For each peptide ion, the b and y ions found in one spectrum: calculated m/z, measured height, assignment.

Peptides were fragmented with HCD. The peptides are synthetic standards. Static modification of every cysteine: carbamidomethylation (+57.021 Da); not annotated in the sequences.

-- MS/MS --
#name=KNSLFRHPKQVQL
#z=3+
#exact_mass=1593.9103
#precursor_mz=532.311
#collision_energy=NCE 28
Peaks
132.102/312 (y1)
260.160/187 (y2)
442.248/250 (b7^2+)
554.822/187 (b9^2+)
618.852/250 (b10^2+)
633.378/125 (y10^2+)
668.386/749 (b11^2+)
676.893/500 (y11^2+)
712.435/62 (y6)
732.415/500 (b12^2+)
733.915/999 (y12^2+)
883.490/62 (b7)

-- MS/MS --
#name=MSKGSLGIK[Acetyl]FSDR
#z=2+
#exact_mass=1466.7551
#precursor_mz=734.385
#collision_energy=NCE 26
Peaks
175.119/150 (y1)
290.146/30 (y2)
347.175/100 (b3)
377.178/80 (y3)
404.196/100 (b4)
491.228/150 (b5)
524.246/140 (y4)
604.312/200 (b6)
625.349/949 (y11^2+)
661.334/60 (b7)
668.865/430 (y12^2+)
694.352/310 (y5)
774.418/110 (b8)
807.436/150 (y6)
864.457/779 (y7)
944.523/60 (b9)
977.541/280 (y8)
1064.573/250 (y9)
1091.592/30 (b10)
1121.595/999 (y10)
1249.690/70 (y11)
1293.651/90 (b12)
1336.722/50 (y12)

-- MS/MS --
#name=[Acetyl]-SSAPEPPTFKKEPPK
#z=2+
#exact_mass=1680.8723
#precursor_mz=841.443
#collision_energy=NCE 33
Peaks
147.113/50 (y1)
217.082/70 (b2)
244.166/190 (y2)
288.119/200 (b3)
341.218/509 (y3)
385.172/60 (b4)
470.261/40 (y4)
487.787/30 (y8^2+)
536.313/120 (y9^2+)
584.840/999 (y10^2+)
598.356/50 (y5)
697.888/120 (y12^2+)
726.451/40 (y6)
776.922/20 (y14^2+)
809.368/130 (b8)
873.519/30 (y7)
974.567/30 (y8)
1071.620/90 (y9)
1168.672/330 (y10)
1212.626/20 (b11)
1297.715/30 (y11)
1341.668/70 (b12)
1394.768/160 (y12)